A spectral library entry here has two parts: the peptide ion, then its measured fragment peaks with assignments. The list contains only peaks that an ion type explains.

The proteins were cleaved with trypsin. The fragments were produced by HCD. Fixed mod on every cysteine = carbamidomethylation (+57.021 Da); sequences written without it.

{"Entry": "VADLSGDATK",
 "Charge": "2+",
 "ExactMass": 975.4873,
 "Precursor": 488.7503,
 "productMz": [129.102,130.086,143.118,147.113,171.113,173.128,201.123,248.160,286.140,319.197,491.245,578.277,691.360,806.389,859.416,877.426],
 "rel": [21,16,73,15,57,4,18,11,42,17,18,59,36,100,4,54],
 "ion": ["y1-H2O+","y1-NH3+","a2+","y1+","b2+","internal LS-CO","internal LS","y2+","b3+","y3+","y5+","y6+","y7+","y8+","y9-H2O+","y9+"]}
Est. probability: 99%

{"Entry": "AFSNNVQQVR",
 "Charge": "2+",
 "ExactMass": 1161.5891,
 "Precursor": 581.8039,
 "productMz": [120.081,158.093,175.119,191.118,202.082,219.113,274.187,288.133,306.144,316.125,385.217,402.246,415.194,513.279,517.206,530.305,616.277,629.374,726.386,743.417,857.458,927.462,944.492],
 "rel": [64,4,27,69,9,26,12,5,6,5,2,21,4,8,5,59,2,31,5,29,30,17,100],
 "ion": ["Imm-F","y1-NH3+","y1+","a2+","internal SN","b2+","y2+","b3-H2O+","b3+","internal SNN","y3-NH3+","y3+","internal SNNV","y4-NH3+","b5-NH3+","y4+","b6-NH3+","y5+","y6-NH3+","y6+","y7+","y8-NH3+","y8+"]}
Est. probability: 99%

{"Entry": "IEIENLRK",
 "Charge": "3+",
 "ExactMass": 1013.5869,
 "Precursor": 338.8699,
 "productMz": [129.102,130.086,147.113,215.139,225.123,243.134,244.093,257.160,265.674,303.213,321.191,321.686,330.198,386.737,416.297,442.254,451.258,513.312,530.341,641.372,659.384],
 "rel": [42,7,14,100,14,26,3,6,13,23,23,3,17,52,17,62,10,12,63,9,85],
 "ion": ["y1-H2O+","y1-NH3+","y1+","a2+","b2-H2O+","b2+","internal EN","y4-NH3++","y4++","y2+","y5-H2O++","y5-NH3++","y5++","y6++","y3+","y7-H2O++","y7++","y4-NH3+","y4+","y5-H2O+","y5+"]}
Est. probability: 99%